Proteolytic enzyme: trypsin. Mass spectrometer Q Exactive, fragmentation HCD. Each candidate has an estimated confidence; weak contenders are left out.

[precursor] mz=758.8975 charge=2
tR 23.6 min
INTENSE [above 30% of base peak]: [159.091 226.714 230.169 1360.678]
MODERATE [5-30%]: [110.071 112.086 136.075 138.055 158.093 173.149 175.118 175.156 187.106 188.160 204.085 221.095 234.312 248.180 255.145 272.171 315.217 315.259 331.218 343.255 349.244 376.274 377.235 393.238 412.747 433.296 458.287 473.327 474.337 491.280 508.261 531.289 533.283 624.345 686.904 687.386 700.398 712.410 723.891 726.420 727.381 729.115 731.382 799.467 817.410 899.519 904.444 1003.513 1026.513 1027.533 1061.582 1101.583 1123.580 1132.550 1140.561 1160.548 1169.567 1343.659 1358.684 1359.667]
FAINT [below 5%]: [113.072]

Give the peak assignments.
ion	m/z
y1	175.118
y2	272.171
y6	700.398
y9	1026.513
y10	1140.561
b1	377.235
b2	491.280
b5	817.410
b6	904.444
b7	1003.513
b8	1132.550
y1-NH3	158.093
y2-NH3	255.145
a1	349.244
imm R-NH3	112.086
tag ion	230.169
y9 isotope	1027.533

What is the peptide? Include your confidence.
[+229.1629]-FNPNDSVEIPR
Match confidence: 0.99
Other contenders: -

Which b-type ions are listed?
b1, b2, b5, b6, b7 and b8.

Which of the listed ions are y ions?
y1, y2, y6, y9 and y10.

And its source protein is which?
Probable sugar phosphate/phosphate translocator At3g17430 (At3g17430, Q9LRP2), residues 335 to 345.

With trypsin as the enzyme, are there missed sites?
The peptide contains none.